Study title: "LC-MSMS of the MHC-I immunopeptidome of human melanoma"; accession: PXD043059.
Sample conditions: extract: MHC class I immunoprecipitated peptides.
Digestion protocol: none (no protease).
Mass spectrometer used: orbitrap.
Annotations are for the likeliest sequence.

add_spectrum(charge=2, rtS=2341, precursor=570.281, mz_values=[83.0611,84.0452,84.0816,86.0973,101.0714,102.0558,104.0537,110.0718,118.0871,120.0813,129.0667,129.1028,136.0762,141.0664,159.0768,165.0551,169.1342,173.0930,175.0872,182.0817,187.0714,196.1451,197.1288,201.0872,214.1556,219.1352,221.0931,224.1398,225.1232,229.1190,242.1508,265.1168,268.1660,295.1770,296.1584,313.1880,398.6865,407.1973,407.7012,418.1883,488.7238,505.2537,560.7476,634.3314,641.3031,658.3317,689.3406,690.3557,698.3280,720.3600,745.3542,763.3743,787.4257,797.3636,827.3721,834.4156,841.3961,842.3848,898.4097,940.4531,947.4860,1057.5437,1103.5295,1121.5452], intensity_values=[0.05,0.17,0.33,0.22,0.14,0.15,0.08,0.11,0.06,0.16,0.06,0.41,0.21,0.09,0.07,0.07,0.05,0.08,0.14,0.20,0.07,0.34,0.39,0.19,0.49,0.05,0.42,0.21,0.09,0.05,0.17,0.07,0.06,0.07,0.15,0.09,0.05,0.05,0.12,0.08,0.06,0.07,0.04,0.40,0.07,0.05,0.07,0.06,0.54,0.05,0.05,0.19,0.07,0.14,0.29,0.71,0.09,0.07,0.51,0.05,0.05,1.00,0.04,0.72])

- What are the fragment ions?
  y1 +Y at 182.08, y5 at 641.30, y6 +G at 698.33, y7 +E at 827.37, y8 +A at 898.41, b2 +QL at 242.15, b3 +A at 313.19, y6-CH4SO at 634.33, y7-CH4SO at 763.37, y8-CH4SO at 834.42, b2-H2O at 224.14, b2-NH3 at 225.12, b3-H2O at 295.18, b3-NH3 at 296.16, b8-H2O at 841.40, b8-NH3 at 842.38, a1 at 101.07, a2 at 214.16, internal-GGRM[Oxidation] at 418.19, immonium E-H2O at 84.05, immonium L/I at 86.10, immonium E at 102.06, immonium M at 104.05, immonium Y at 136.08

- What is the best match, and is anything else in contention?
  * QLAEGGRM[Oxidation]VY | 99%

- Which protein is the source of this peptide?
  RNA cytosine C(5)-methyltransferase NSUN2 (NSUN2, Q08J23), residues 309 to 318.

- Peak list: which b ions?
  b2 and b3.

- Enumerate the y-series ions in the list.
  y1, y5, y6, y7 and y8.